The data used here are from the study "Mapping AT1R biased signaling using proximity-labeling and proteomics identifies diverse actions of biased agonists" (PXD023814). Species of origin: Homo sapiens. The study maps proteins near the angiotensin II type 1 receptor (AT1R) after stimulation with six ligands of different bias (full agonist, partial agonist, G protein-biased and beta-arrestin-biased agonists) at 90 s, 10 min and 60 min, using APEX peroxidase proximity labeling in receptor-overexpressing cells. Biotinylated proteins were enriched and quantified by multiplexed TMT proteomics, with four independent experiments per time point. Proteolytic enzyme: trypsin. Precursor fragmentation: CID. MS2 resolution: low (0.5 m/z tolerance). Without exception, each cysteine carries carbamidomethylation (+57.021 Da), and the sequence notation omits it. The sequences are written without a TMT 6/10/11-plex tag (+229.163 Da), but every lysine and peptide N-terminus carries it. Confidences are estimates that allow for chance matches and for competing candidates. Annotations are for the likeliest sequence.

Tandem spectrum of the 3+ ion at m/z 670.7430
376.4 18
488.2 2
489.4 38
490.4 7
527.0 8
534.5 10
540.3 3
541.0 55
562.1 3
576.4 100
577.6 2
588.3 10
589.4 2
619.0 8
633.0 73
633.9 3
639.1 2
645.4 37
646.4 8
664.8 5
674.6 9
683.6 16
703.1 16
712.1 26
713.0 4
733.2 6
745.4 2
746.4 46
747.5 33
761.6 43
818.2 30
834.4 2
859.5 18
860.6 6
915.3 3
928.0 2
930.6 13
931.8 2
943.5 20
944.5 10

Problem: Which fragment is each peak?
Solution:
mz,ion
376.4,y1 +K
489.4,y2 +L
588.3,y3 +V
645.4,y4 +G
746.4,y5 +T
859.5,y6 +I
930.6,y7 +A
534.5,y8++ +H
834.4,y13++
733.2,b4
943.5,b6 +PI
541.0,b7++ +H
576.4,b8++ +A
633.0,b9++ +I
683.6,b10++ +T
712.1,b11++ +G
761.6,b12++ +V
818.2,b13++ +L
674.6,b10-H2O++
703.1,b11-H2O++
490.4,y2 13C
589.4,y3 13C
646.4,y4 13C
860.6,y6 13C
931.8,y7 13C
944.5,b6 13C

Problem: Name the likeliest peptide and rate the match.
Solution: LENFPIHAITGVLK, 99%

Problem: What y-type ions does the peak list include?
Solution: y1, y2, y3, y4, y5, y6, y7, y8 and y13.

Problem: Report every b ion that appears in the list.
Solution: b4, b6, b7, b8, b9, b10, b11, b12 and b13.

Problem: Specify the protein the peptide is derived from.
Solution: Unconventional myosin-IXb (MYO9B, Q13459), residues 1759 to 1772.

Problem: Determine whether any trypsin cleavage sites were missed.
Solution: It has none.